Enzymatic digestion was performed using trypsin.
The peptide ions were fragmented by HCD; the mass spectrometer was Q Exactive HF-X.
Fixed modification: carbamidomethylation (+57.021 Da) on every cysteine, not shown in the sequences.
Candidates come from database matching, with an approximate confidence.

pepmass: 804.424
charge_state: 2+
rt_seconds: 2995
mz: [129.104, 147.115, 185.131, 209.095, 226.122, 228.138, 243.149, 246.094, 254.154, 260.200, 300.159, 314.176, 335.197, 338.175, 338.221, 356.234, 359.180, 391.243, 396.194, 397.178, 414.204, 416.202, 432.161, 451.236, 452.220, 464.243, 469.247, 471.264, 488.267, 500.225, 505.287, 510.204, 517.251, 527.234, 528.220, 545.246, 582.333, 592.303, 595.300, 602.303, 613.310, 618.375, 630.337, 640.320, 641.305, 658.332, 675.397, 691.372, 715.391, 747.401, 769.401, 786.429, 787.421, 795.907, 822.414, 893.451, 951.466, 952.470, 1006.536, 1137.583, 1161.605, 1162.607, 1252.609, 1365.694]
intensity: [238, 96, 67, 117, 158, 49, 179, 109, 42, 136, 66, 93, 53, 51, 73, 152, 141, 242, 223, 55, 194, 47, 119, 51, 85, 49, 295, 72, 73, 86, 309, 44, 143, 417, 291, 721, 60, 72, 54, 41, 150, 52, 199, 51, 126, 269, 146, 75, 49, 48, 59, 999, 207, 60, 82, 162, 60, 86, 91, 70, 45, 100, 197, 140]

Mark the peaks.
147.12 -> y1, 335.20 -> y3, 464.24 -> y4, 592.30 -> y5, 691.37 -> y6, 822.41 -> y7, 893.45 -> y8, 1006.54 -> y9, 1137.58 -> y10, 1252.61 -> y11, 1365.69 -> y12, 747.40 -> y13^2, 243.15 -> b2, 356.23 -> b3, 471.26 -> b4, 602.30 -> b5, 715.39 -> b6, 786.43 -> b7, 129.10 -> y1-H2O, 226.12 -> b2-NH3, 338.22 -> b3-H2O, 769.40 -> b7-NH3, 795.91 -> parent-NH3^2, 359.18 -> MVQ internal

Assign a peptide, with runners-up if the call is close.
NKLDMLAMVQETSK, very high, 99%

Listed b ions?
b2, b3, b4, b5, b6 and b7.

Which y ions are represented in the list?
y1, y3, y4, y5, y6, y7, y8, y9, y10, y11, y12 and y13.

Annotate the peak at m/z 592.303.
Ion y5 is the peak at m/z 592.303: the last 5 residues (QETSK), charge 1+.

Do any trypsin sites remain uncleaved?
After K2; 1 in total.